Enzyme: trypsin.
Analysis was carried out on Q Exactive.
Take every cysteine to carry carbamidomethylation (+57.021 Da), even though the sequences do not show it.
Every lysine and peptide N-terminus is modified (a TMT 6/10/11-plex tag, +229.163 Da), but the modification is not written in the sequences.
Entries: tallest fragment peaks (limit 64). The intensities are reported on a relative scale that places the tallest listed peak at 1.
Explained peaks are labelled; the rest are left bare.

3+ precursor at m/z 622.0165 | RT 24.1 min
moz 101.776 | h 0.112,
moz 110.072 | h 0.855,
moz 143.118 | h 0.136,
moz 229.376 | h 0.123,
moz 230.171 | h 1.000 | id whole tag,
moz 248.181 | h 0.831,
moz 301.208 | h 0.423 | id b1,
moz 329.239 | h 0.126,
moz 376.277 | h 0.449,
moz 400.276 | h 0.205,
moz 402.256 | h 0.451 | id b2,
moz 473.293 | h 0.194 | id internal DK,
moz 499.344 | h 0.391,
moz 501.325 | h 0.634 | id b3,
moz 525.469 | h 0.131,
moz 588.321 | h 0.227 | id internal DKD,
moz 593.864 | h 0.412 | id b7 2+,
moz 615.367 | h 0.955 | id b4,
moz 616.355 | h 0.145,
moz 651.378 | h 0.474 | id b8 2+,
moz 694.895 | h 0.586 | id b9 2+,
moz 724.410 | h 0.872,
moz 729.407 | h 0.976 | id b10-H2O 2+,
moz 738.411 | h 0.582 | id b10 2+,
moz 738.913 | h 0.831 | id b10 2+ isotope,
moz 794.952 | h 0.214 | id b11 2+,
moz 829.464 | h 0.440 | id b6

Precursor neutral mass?
First m/z − 1.00728, then × 3: 1863.028 Da.

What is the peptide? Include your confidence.
ATVNVDKDSSIAVS
Confidence: 99%

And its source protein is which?
Complement C3a, tandem duplicate 3 (c3a.3, F1QX13), residues 880 to 893.

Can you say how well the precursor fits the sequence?
That is an error of -4.2 ppm, since the calculated m/z is 622.0191.

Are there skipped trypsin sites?
1 missed: after K7.